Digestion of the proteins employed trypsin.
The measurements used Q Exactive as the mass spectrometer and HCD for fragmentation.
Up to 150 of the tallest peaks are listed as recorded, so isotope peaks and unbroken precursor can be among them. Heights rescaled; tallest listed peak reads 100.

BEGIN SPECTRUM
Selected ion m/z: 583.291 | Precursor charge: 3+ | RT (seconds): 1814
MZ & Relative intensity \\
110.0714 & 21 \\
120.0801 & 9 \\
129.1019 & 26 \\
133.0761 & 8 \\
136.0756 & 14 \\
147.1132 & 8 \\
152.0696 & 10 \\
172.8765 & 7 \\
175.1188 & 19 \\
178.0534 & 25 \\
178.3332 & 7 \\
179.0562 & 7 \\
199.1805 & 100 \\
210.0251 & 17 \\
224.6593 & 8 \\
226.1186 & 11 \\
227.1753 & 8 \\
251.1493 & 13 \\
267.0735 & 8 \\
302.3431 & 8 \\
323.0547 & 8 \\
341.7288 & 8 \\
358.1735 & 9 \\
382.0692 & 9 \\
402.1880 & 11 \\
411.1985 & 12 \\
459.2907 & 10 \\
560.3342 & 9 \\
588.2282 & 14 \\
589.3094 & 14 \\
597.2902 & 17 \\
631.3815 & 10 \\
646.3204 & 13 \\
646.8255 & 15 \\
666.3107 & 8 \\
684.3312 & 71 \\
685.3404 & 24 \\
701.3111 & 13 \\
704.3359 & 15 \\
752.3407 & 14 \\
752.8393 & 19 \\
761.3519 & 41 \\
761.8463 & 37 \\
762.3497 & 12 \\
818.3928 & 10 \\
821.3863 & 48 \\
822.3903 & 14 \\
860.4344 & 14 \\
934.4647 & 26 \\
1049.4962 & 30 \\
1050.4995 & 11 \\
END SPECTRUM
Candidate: LIDDNKDLHSSTYAR
Estimated probability: 99%
Other contenders: -
Elemental formula: C74H118N22O27
Monoisotopic mass: 1746.8537 Da
Matched intensity: 63%
Bond coverage: 9 of 14
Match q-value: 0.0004
Peaks accounted for: 175.1188 is y(1), 597.2902 is y(5), 684.3312 is y(6), 821.3863 is y(7), 411.1985 is y(7)(2+), 934.4647 is y(8), 1049.4962 is y(9), 589.3094 is y(10)(2+), 646.3204 is y(11)(2+), 761.3519 is y(13)(2+), 227.1753 is b(2), 666.3107 is y(6)-18, 402.1880 is y(7)-18(2+), 752.3407 is y(13)-18(2+), 752.8393 is y(13)-17(2+), 199.1805 is a(2), 251.1493 is int. LH, 358.1735 is int. DNK, 110.0714 is immonium H, 136.0756 is immonium Y, 646.8255 is y(11)(2+) isotope, 685.3404 is y(6) isotope, 822.3903 is y(7) isotope, 1050.4995 is y(9) isotope